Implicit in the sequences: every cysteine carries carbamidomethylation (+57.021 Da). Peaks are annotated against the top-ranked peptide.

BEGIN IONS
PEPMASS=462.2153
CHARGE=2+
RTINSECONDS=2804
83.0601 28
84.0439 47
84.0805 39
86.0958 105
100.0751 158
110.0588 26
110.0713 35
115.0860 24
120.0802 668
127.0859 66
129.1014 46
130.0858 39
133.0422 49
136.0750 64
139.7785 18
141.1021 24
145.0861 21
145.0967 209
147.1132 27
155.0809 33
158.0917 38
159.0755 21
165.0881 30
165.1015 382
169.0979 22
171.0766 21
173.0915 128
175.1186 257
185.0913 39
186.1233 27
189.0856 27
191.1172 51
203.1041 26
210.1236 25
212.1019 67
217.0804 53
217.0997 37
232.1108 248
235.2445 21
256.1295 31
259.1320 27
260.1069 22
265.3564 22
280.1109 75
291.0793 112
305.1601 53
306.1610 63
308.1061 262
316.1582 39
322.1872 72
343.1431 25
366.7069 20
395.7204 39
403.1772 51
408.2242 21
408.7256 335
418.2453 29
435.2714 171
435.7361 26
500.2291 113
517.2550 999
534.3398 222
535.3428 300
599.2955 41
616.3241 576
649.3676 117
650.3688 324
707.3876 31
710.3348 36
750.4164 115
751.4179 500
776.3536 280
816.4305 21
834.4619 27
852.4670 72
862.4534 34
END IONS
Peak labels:
ion	m/z
y1	175.1186
y2	306.1610
y4	517.2550
y4^2+	259.1320
y5	616.3241
y6	776.3536
b2	308.1061
y1-NH3	158.0917
y3-NH3	403.1772
y4-NH3	500.2291
y5-NH3	599.2955
a2	280.1109
internal PN	212.1019
internal CV-CO	232.1108
internal CV	260.1069
internal PNM	343.1431
Imm-F	120.0802
Imm-C(cam)	133.0422
Best match: FCVPNMR - high, 99%
Molecular formula: C39H62N12O10S2; Monoisotopic mass: 922.4153 Da; Precursor mass error: +0.8 ppm; Backbone bonds with an ion: 5 of 6; Order taken from the database: P4-N5
Apparently also in the isolation window: ATTDVLFR, 2+, precursor 461.75. Ions: b2 173.0915, y2 322.1872, y3 435.2714, y4 534.3398, y5 649.3676, y6 750.4164

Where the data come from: Biological source: Toxoplasma gondii ME49. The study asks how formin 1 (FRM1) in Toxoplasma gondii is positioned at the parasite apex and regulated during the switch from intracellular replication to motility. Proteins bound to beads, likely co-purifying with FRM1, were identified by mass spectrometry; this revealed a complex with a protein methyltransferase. Sample details: strain: ME49; extract: in-gel tryptic digest. The sample was digested using trypsin. What were the spectra measured on? Orbitrap Eclipse.